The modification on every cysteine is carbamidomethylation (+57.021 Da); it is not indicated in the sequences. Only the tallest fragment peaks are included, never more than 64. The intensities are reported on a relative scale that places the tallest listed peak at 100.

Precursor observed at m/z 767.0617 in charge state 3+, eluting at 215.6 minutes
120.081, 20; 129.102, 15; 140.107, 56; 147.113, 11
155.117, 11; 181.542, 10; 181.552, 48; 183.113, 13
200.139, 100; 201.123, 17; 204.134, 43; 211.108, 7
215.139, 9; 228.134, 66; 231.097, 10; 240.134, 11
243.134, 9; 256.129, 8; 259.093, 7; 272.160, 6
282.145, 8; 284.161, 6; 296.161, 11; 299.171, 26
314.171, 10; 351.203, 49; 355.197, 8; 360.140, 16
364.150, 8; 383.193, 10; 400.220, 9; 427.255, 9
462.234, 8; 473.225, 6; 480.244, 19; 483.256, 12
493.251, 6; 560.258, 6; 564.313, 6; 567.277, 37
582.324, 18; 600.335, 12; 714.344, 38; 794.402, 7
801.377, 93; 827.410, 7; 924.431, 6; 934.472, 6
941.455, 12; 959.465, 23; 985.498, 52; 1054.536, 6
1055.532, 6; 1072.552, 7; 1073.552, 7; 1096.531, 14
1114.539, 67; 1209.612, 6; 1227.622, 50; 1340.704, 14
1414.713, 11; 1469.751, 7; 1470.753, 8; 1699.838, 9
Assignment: NLATTVTEEILEK[+56.0262]SFSEFGK
Confidence: probable
Modifications: propionylation on K13 | Precursor mass error: +0.1 ppm | Explained intensity: 83% | Backbone bonds with an ion: 16 of 19 | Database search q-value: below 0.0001 | Taxon: Homo sapiens | Observed mass: 2298.163 Da
Annotated peaks:
147.113	y1
204.134	y2
351.203	y3
480.244	y4
567.277	y5
714.344	y6
801.377	y7
985.498	y8
493.251	y8++
1114.539	y9
1227.622	y10
1340.704	y11
1469.751	y12
1699.838	y14
228.134	b2
299.171	b3
400.220	b4
600.335	b6
959.465	b9
1072.552	b10
129.102	y1-H2O
462.234	y4-H2O
1096.531	y9-H2O
1209.612	y10-H2O
211.108	b2-NH3
282.145	b3-NH3
383.193	b4-NH3
483.256	b5-H2O
582.324	b6-H2O
941.455	b9-H2O
1054.536	b10-H2O
1055.532	b10-NH3
200.139	a2
183.113	int. TV-H2O
201.123	int. TV
215.139	int. EI-CO
231.097	int. TE
243.134	int. EI
259.093	int. EE
272.160	int. K[+56.0262]S
296.161	int. EK[+56.0262]-H2O
314.171	int. EK[+56.0262]
360.140	int. TEE
364.150	int. FSE
427.255	int. LEK[+56.0262]
473.225	int. TEEI
120.081	F immonium
1073.552	b10 isotope
1470.753	y12 isotope

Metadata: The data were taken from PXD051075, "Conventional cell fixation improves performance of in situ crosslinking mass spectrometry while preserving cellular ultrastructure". The study covers Escherichia coli and Homo sapiens. Recorded for this sample: strain: A549; material: cells; treatment: 4% formaldehyde fixation; dose: 1 mM labeling reagent; time: 30 min labeling; medium: Ham's F-12K with 10% FBS. Cleavage enzyme: trypsin. Instrument: Orbitrap Eclipse; fragmentation: HCD.